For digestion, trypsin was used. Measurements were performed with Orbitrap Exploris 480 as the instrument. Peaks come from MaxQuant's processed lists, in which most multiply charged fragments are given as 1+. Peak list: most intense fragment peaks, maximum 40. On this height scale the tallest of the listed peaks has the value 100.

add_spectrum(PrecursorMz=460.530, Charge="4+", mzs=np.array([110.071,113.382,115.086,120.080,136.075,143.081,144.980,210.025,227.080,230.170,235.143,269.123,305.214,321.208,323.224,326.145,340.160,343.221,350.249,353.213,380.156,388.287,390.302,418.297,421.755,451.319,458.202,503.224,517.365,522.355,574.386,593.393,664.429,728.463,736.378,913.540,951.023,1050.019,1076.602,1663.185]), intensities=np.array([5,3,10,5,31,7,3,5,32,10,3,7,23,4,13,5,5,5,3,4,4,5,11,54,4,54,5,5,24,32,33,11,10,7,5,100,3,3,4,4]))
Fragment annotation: int. AA-CO (115.086); Imm-Y (136.075); int. AA (143.081); int. PGN (269.123); intact tag (305.214); int. GPGN (326.145); int. PGNA (340.160); a1 (390.302); b1 (418.297); y1 (451.319); int. PGNAY (503.224); b2 (517.365); y2 (522.355); b3 (574.386); y3 (593.393); y4 (664.429); b5 (728.463); b7 (913.540); b8 (1076.602)
Candidate: [+304.2071]-IVGPGNAYVAAAK[+304.2071] (prob. 0.99)
Modifications: a TMTpro tag on the N-terminus and a TMTpro tag on K13 | Monoisotopic mass: 1838.0911 Da | Bonds covered: 10 of 12 | Precursor neutral mass: 1838.091 Da | Order taken from the database: P4-G5, N6-A7